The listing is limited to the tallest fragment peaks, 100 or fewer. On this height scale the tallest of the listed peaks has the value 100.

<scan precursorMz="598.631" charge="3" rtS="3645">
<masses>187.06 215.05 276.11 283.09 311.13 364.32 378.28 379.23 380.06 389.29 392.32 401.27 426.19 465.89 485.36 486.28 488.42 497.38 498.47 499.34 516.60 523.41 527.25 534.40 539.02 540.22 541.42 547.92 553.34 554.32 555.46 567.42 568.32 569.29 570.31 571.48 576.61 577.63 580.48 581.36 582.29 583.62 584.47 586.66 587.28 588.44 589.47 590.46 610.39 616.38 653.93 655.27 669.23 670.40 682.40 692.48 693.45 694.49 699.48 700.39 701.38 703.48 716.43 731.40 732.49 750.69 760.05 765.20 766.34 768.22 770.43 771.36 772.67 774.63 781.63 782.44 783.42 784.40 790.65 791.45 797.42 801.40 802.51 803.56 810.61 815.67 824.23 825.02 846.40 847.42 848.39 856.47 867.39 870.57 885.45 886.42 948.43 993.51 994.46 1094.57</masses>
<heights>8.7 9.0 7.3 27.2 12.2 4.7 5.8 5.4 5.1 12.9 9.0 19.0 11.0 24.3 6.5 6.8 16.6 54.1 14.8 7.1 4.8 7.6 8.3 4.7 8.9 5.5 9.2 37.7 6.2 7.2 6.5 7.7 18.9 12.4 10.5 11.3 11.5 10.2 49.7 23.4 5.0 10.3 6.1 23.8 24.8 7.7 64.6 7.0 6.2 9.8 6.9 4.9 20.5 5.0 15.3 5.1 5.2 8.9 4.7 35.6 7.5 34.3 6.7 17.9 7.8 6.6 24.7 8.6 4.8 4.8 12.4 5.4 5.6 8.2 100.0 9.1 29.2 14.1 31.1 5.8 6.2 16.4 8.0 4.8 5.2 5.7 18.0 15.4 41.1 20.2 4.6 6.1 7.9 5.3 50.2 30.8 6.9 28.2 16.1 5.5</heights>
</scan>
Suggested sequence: TIDEQLTFDDQVIEK - 0.99
Modifications: none
Elemental formula: C78H124N18O30
Calculated mass: 1792.8731 Da
Backbone bonds with an ion: 10 of 14
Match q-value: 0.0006
Measured neutral mass: 1792.871 Da
Ions assigned: [(187.06, "a2"), (215.05, "b2"), (276.11, "y2"), (389.29, "y3"), (392.32, "b7-H2O++"), (401.27, "b7++"), (465.89, "b8-H2O++"), (488.42, "y4 or y8-H2O++"), (497.38, "y8++"), (547.92, "y9++"), (587.28, "b5"), (588.44, "b5 13C"), (616.38, "y5"), (653.93, "b11++"), (682.40, "b6-H2O"), (694.49, "b12-H2O++"), (700.39, "b6"), (701.38, "b6 13C"), (703.48, "b12++"), (731.40, "y6"), (732.49, "y6 13C"), (760.05, "b13++"), (783.42, "b7-H2O"), (784.40, "b7-H2O 13C"), (790.65, "y13++"), (801.40, "b7"), (802.51, "b7 13C"), (846.40, "y7"), (847.42, "y7 13C"), (948.43, "b8"), (993.51, "y8"), (994.46, "y8 13C"), (1094.57, "y9")]

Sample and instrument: The protease used was trypsin. The fragmentation method was CID, and the measurements were made on LTQ Orbitrap Velos. Fragment tolerance: 0.5 m/z.